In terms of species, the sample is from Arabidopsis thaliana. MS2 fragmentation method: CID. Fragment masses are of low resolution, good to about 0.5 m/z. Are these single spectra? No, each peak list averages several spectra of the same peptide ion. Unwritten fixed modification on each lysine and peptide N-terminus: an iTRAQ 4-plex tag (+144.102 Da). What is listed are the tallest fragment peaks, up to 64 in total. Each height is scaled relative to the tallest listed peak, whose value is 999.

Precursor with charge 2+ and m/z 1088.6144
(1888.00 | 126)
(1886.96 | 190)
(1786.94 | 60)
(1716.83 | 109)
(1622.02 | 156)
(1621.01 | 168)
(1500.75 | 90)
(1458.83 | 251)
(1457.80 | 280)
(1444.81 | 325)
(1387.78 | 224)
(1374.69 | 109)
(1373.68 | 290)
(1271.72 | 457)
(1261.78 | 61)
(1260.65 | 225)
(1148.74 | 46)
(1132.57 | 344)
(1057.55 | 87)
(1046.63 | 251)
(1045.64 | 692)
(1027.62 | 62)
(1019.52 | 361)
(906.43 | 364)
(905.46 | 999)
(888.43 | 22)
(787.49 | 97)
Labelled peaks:
787.49,y7-NH3
888.43,b8-NH3
905.46,b8
906.43,b8+i
1027.62,y9-H2O
1045.64,y9
1046.63,y9+i
1271.72,y11
1457.80,y13
1458.83,y13+i
1500.75,b14
1621.01,y14
1622.02,y14+i
1786.94,b17
Matches:
1. GGPISYADIIQLAGQSAVK (confidence 90%)
Theoretical neutral mass: 2175.2143 Da; Protein: Thylakoid lumenal 29 kDa protein, chloroplastic (TL29, P82281)